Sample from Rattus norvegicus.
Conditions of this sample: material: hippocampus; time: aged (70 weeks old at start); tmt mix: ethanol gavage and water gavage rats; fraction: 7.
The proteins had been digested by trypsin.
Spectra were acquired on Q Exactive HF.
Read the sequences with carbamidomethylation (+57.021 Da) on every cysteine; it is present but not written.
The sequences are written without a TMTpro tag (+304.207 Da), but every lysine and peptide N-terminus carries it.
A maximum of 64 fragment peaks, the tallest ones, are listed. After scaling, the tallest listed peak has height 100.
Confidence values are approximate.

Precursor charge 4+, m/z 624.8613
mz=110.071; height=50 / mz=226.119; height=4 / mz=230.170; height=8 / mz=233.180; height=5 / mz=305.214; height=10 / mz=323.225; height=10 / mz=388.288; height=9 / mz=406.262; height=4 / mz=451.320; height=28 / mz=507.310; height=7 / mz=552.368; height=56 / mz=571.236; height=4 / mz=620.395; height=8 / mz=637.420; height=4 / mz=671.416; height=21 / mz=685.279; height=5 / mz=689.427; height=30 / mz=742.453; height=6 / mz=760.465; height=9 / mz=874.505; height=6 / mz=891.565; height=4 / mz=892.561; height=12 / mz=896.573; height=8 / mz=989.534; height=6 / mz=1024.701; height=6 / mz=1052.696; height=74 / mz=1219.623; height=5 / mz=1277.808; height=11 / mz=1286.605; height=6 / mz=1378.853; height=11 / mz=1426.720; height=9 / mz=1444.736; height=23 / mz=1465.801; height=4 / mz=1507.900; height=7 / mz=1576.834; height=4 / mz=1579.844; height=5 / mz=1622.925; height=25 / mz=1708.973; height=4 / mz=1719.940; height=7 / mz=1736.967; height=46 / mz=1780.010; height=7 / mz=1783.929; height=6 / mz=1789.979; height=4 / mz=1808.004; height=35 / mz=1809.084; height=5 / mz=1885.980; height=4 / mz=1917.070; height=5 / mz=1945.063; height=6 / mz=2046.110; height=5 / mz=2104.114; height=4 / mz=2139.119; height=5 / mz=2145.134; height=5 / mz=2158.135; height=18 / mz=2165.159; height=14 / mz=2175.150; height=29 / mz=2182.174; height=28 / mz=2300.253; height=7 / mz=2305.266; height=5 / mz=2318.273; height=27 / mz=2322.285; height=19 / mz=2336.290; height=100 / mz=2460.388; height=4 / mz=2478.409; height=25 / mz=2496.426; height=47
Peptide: TTIKPQTEN(deam)NAHTK
P(correct): 98%
PTMs: deamidation on N9
Monoisotopic mass: 2495.4165 Da
Share of listed intensity explained: 61%
Bond coverage: 12 of 13
Organism: Rattus norvegicus
Neutral mass: 2495.416 Da
Annotated peaks:
110.071  imm(H)
226.119  PQ internal
305.214  intact tag
406.262  b1
451.320  y1
507.310  b2
552.368  y2
571.236  PQTEN(deam) internal
620.395  b3
671.416  y3-18
685.279  PQTEN(deam)N internal
689.427  y3
742.453  y4-18
760.465  y4
874.505  y5
989.534  y6
1024.701  a4
1052.696  b4
1219.623  y8
1277.808  b6
1378.853  b7
1426.720  y10-18
1444.736  y10
1507.900  b8
1622.925  b9
1708.973  a10
1719.940  b10-17
1736.967  b10
1780.010  a11
1789.979  b11-18
1808.004  b11
1917.070  a12
1945.063  b12
2046.110  b13
2496.426  parent